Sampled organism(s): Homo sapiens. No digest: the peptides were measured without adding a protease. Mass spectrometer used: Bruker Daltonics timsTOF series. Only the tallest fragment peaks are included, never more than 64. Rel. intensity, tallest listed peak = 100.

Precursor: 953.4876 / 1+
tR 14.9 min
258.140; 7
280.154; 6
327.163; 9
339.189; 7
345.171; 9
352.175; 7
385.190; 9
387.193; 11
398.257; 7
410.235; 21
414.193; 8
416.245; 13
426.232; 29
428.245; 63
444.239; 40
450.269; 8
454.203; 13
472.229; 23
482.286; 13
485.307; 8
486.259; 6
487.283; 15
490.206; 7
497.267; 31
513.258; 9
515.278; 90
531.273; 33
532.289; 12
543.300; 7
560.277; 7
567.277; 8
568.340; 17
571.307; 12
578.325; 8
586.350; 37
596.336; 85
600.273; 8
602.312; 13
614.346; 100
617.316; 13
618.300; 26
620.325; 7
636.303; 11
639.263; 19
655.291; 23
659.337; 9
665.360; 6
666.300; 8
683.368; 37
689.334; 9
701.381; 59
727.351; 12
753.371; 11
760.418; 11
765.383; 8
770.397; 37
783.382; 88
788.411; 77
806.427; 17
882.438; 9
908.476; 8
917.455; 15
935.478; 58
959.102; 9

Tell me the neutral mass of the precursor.
952.480 Da, from (m/z − 1.00728) × 1.

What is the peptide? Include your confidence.
AVKESVSSF
Estimated probability: 0.99

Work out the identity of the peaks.
- int(KE), 258.140
- int(KES-H2O), 327.163
- int(KES), 345.171
- b4-H2O, 410.235
- b4, 428.245
- int(VKES), 444.239
- a5, 487.283
- b5-H2O, 497.267
- b5, 515.278
- a6, 586.350
- b6-H2O, 596.336
- b6, 614.346
- y6, 655.291
- b7-H2O, 683.368
- b7, 701.381
- a8, 760.418
- y7-H2O, 765.383
- b8-H2O, 770.397
- y7, 783.382
- b8, 788.411
- y8, 882.438
- precursor-H2O, 935.478